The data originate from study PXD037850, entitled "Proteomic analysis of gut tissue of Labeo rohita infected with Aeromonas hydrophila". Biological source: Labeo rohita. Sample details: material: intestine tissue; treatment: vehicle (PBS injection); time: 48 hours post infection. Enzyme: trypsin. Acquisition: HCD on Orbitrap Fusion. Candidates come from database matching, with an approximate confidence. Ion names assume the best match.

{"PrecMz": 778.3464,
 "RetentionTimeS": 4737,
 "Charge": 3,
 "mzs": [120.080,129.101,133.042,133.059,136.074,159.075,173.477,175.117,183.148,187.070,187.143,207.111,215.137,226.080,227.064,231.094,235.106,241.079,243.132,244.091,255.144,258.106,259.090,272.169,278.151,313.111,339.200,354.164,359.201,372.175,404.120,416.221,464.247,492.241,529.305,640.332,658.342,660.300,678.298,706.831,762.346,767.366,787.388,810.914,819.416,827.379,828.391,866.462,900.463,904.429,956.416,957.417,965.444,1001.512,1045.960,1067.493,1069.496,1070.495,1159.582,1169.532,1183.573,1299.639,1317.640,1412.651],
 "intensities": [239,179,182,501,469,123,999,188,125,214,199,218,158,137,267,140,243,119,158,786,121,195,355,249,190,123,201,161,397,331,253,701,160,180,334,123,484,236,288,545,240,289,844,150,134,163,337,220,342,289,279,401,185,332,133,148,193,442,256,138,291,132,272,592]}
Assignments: 278.151 y2 | 767.366 y7 | 904.429 y8 | 1067.493 y9 | 1412.651 y12 | 706.831 y12++ | 965.444 y17++ | 244.091 b2 | 404.120 b3 | 129.101 y1-H2O | 762.346 y13-H2O++ | 226.080 b2-H2O | 227.064 b2-NH3 | 120.080 imm F | 133.042 imm C(cam) | 136.074 imm Y
Call: DQC[Carbamidomethyl]SSTLEPFTYHGFEGVMK
Match probability: 0.90
Mods: carbamidomethylation on C3
Molecular formula: C102H149N25O34S2
Error: +1.4 ppm
Bond coverage: 7 of 19
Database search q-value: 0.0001
Source protein: Amine oxidase (ROHU_015415, A0A498NNS7)
Species: Labeo rohita
Precursor neutral mass: 2332.017 Da
Residues whose order the peaks leave open: D1-Q2, S4-E8, P9-T11, G14-V18, M19-K20
Probable second peptide in the scan: YASGLGEPLQGTGTTLEELGSPR, charge 3, m/z 778.39; its peaks: 175.117 y1 | 235.106 b2 | 272.169 y2 | 359.201 y3 | 416.221 y4 | 492.241 b5 | 529.305 y5 | 658.342 y6 | 678.298 b7 | 787.388 y7 | 1001.512 y9 | 1159.582 y11